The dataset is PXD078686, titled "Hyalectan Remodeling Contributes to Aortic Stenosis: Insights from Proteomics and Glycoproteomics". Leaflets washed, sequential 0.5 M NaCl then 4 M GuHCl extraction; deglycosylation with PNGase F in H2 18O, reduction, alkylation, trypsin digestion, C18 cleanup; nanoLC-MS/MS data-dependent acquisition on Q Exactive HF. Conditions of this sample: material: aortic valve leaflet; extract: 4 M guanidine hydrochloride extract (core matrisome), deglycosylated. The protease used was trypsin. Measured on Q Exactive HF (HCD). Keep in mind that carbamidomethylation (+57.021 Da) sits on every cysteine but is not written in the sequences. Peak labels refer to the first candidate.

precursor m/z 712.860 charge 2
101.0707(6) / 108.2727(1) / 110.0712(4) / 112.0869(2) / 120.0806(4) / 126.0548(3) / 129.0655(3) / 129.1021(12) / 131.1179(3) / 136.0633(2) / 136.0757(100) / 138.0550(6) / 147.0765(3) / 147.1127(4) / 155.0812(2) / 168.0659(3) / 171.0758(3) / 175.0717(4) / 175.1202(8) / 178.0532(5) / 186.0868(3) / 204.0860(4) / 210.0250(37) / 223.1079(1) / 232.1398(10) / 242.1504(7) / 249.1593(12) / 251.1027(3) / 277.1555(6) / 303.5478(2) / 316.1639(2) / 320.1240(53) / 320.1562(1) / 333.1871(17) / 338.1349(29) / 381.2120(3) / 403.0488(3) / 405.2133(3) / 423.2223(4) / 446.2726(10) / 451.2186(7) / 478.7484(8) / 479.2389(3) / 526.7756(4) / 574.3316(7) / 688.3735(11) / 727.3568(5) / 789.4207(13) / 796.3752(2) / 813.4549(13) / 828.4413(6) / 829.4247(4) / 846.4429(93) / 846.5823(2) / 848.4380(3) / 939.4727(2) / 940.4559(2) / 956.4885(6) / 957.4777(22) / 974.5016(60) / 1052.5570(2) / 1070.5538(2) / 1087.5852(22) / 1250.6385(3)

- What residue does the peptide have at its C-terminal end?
  R (arginine).

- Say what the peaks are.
  y1 +R: 175.1202
y2 +G: 232.1398
y3 +T: 333.1871
y4 +I: 446.2726
y5 +Q: 574.3316
y6 +N: 688.3735
y7 +T: 789.4207
y8 +G: 846.4429
y9 +Q: 974.5016
y10 +L: 1087.5852
y11 +Y: 1250.6385
b2 +SS: 175.0717
b3 +Y: 338.1349
b4 +L: 451.2186
y3-17: 316.1639
y9-18: 956.4885
y9-17: 957.4777
y9-18^2+: 478.7484
y9-17^2+: 479.2389
y10-17: 1070.5538
b3-18: 320.1240
a2: 147.0765
a4: 423.2223
QG internal: 186.0868
SY-28 internal: 223.1079
LQ internal: 242.1504
YL-28 internal: 249.1593
SY internal: 251.1027
YL internal: 277.1555
YLQ internal: 405.2133
imm Q: 101.0707
imm R-17: 112.0869
imm Y: 136.0757

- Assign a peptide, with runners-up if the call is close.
    SSYLQGTNQITGR (very strong)

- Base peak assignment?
  That peak, m/z 136.0757, is imm Y: the immonium ion of tyrosine.

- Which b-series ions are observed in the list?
  b2, b3 and b4.

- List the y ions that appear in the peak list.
  y1, y2, y3, y4, y5, y6, y7, y8, y9, y10 and y11.